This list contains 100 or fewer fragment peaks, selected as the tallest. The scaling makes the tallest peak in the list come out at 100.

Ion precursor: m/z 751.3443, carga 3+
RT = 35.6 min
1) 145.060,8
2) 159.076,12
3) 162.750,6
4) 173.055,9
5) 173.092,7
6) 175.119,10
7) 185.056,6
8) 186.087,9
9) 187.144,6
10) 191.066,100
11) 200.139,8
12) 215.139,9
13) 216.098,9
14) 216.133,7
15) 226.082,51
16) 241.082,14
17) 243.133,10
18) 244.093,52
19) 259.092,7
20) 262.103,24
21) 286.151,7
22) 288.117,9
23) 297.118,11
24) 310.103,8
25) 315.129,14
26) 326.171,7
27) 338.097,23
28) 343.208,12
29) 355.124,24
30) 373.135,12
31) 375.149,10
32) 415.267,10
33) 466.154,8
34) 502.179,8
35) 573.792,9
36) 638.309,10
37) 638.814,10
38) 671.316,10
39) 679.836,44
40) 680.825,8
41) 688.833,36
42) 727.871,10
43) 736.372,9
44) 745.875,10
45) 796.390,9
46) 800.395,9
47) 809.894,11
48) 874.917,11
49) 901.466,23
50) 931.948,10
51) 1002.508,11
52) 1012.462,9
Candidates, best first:
1) KASKTAENATSGETLEENEAGD (0.90)
Chemical formula: C89H146N26O42 | Mass error: +1.0 ppm | Intensity explained: 67% | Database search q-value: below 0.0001 | Protein: Proliferation-associated protein 2G4 (PA2G4, F7CMH2) | Protein positions: 373-394 | Species: Equus caballus | Neutral mass: 2251.011 Da | Residues the ladder does not order: K1-A2, S3-K4, T5-A9, S11-G12, L15-E16, E17-E19, G21-D22
Explained peaks:
  145.060 int SG
  159.076 int AS
  173.055 y2-H2O+
  173.092 int TA
  186.087 int NA
  187.144 int TL-CO
  191.066 y2+
  200.139 b2+
  215.139 int TL
  216.133 int SK
  241.082 int EE-H2O
  243.133 int LE
  244.093 y3-H2O+
  259.092 int EE
  262.103 y3+
  288.117 int GET
  297.118 int AEN-H2O
  315.129 int AEN
  373.135 y4-H2O+
  375.149 int TSGE
  415.267 b4+
  502.179 int EENE
  573.792 b12++
  638.309 b13++
  638.814 b13++ iso1
  679.836 b14-H2O++
  688.833 b14++
  736.372 b15-H2O++
  809.894 b16++
  901.466 b9+
  1002.508 b10+

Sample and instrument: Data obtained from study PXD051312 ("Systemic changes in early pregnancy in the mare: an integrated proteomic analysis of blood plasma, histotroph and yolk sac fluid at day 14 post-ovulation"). Taxon: Equus caballus. The digesting enzyme was trypsin. Spectra were acquired by HCD fragmentation.